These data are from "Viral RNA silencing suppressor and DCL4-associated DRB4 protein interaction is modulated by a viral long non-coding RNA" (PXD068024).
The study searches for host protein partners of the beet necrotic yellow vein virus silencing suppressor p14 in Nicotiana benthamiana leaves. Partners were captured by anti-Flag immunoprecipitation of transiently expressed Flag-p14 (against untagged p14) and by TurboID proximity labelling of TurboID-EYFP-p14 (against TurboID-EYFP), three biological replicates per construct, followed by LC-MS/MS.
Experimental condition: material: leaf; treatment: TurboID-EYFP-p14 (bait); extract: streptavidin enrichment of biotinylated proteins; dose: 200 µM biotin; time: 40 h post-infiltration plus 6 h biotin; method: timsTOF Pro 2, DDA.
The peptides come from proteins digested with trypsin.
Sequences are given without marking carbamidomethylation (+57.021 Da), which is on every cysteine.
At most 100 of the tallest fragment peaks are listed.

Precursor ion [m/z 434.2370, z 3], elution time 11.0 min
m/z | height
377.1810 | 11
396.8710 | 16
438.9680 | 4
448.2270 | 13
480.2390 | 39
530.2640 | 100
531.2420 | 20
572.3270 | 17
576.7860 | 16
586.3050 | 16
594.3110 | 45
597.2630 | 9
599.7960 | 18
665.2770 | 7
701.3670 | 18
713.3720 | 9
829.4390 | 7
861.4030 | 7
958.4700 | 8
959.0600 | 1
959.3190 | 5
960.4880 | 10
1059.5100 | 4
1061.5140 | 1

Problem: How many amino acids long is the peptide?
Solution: Residues: 10.

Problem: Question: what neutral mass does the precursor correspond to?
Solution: 1299.689 Da, calculated as (m/z − 1.00728) × 3.

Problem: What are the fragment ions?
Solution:
mz,ion
530.2640,y8++
594.3110,y9++
701.3670,y5
572.3270,y4
958.4700,y7
829.4390,y6
1059.5100,y8

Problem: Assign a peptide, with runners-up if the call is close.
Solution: LKTEQEHLFR
Chance of being right: 99%

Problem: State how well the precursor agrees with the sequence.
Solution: m/z (calc) = 434.2385; error = -3.3 ppm.

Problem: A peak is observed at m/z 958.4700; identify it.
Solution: Ion y7 is the peak at m/z 958.4700: the last 7 residues (EQEHLFR), charge 1+.